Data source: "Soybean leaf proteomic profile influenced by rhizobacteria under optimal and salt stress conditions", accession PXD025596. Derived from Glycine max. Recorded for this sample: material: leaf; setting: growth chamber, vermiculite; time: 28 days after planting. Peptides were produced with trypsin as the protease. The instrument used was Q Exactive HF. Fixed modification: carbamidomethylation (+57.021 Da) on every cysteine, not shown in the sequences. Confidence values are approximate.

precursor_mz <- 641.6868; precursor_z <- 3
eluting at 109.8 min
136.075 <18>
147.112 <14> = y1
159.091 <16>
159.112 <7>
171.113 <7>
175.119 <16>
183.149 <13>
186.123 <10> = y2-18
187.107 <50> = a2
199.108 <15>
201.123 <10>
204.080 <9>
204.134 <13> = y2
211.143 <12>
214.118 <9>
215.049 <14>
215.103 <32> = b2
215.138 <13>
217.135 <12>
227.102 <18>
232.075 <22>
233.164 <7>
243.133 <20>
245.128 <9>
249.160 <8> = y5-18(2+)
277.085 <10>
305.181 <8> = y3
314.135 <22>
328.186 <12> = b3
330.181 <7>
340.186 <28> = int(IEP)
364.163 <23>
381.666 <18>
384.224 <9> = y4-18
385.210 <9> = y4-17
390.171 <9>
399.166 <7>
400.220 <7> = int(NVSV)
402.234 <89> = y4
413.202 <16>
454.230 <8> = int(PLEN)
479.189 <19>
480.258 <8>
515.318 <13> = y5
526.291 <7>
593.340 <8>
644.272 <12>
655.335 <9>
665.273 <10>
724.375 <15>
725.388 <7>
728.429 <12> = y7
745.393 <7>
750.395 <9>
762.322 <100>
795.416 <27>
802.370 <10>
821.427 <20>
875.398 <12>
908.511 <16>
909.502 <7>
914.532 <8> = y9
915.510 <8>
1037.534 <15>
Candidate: DVIEPLENVSVNVIPTGK (prob. 0.99)
Modifications: none
Cleavages seen: 9 of 17
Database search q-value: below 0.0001
Likely also present: FPELAMIYAAR/2 at m/z 641.34, with y1 175.119, b2 245.128, y4 480.258, y5 593.340, y6 724.375, y7 795.416